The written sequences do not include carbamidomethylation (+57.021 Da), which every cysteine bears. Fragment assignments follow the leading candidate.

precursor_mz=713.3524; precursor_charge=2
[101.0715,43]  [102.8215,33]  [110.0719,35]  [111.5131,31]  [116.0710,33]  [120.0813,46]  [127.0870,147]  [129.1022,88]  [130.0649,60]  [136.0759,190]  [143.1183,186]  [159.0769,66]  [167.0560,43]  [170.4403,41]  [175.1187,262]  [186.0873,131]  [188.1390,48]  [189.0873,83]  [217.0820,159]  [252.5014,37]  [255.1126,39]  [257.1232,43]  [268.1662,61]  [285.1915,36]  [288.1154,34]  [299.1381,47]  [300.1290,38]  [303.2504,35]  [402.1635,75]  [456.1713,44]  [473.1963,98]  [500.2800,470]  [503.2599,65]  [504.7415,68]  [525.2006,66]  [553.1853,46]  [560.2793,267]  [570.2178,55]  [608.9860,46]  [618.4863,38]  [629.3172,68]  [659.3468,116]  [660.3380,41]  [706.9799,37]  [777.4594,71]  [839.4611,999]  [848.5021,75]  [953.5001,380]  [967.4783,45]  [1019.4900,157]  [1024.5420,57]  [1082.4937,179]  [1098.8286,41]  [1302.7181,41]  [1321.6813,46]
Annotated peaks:
175.1187  y1 +R
500.2800  y4 +PLD
629.3172  y5 +E
839.4611  y7 +PL
953.5001  y8 +N
1024.5420  y9 +A
217.0820  b2 +SE
288.1154  b3 +A
402.1635  b4 +N
473.1963  b5 +A
456.1713  b5-17
570.2178  b6-17
189.0873  a2
186.0873  int AN
257.1232  int ANA
300.1290  int NAN
Peptide: SEANANPLEPLDR 99%
Formula: C59H96N18O23
Monoisotopic mass: 1424.6896 Da
Explained intensity: 52%
Bonds covered: 8 of 12
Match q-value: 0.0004
Residues the ladder does not order: S1-E2, P7-L8, P10-D12

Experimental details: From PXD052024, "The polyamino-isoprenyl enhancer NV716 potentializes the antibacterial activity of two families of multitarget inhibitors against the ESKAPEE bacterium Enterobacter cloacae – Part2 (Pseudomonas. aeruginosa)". The biological material was derived from Pseudomonas aeruginosa BWHPSA046. Conditions of this sample: strain: PAO1; material: total cell lysate; extract: streptavidin enrichment of desthiobiotin-clicked proteins. The digest was prepared with trypsin. The instrument was Q Exactive Plus. Fragments with a clear isotope pattern were recalculated as singly charged ions.